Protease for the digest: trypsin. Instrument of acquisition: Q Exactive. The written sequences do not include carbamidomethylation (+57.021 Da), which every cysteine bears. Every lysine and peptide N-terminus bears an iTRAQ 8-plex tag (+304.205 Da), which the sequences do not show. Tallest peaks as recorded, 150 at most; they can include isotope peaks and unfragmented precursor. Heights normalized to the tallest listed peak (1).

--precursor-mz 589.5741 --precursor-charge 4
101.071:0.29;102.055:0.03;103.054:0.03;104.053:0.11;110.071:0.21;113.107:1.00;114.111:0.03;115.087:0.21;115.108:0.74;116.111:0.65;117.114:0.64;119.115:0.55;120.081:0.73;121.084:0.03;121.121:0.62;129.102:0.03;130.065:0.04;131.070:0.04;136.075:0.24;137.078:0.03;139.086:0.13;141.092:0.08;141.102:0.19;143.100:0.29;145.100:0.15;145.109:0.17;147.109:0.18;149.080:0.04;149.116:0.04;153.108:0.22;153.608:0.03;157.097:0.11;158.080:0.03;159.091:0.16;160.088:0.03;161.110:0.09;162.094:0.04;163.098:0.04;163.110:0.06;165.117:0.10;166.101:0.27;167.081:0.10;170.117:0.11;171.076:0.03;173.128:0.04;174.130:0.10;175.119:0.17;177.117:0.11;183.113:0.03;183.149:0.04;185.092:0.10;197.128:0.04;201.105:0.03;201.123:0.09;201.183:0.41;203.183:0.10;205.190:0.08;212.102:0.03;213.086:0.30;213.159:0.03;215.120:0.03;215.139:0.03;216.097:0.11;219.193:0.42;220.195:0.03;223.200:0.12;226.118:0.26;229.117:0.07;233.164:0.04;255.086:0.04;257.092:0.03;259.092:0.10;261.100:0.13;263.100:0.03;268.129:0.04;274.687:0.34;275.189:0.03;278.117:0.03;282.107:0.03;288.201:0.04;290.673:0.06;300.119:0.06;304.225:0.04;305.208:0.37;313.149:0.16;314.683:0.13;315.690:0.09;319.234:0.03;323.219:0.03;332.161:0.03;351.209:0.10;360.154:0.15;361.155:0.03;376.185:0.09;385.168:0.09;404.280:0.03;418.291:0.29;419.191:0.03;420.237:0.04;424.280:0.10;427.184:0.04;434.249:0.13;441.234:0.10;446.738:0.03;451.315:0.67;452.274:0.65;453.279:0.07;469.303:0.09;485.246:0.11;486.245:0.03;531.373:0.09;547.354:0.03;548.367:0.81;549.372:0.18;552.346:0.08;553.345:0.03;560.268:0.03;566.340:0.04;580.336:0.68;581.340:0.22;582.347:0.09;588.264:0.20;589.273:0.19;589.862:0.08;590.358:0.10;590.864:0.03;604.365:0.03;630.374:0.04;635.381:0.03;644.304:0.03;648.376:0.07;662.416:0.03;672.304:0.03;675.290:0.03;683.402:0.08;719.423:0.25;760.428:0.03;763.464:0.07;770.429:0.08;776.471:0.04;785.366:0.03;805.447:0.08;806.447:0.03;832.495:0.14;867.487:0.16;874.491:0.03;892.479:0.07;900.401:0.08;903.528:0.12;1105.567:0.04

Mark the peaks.
m/z 451.32: y1 +K
m/z 548.37: y2 +P
m/z 274.69: y2^2+
m/z 662.42: y3 +N
m/z 763.46: y4 +T
m/z 452.27: b1 +F
m/z 580.34: b2 +Q
m/z 805.45: b4 +PQ
m/z 892.48: b5 +S
m/z 424.28: a1
m/z 552.35: a2
m/z 282.11: SPD-18 internal
m/z 300.12: SPD internal
m/z 313.15: PQS internal
m/z 360.15: PDF internal
m/z 376.19: DFL internal
m/z 588.26: PDFLD internal
m/z 101.07: immonium Q
m/z 305.21: cleaved tag
m/z 113.11: reporter ion
m/z 114.11: reporter ion
m/z 115.11: reporter ion
m/z 116.11: reporter ion
m/z 117.11: reporter ion
m/z 119.12: reporter ion
m/z 121.12: reporter ion
m/z 275.19: y2^2+ iso1
m/z 361.16: PDF internal iso1
m/z 453.28: b1 iso1
m/z 549.37: y2 iso1
m/z 553.35: a2 iso1
m/z 581.34: b2 iso1
m/z 582.35: b2 iso2
m/z 806.45: b4 iso1

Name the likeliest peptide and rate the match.
FQPQSPDFLDITNPK
Confidence: almost certain
Alternative assignments: nothing close

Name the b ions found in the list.
b1, b2, b4 and b5.

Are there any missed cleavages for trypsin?
No missed cleavages.

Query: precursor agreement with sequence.
The expected m/z is 589.5756, making the error -2.5 ppm.

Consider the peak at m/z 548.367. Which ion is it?
Ion: y2. m/z: 548.367. Corresponds to the last 2 residues (PK), charge 1+.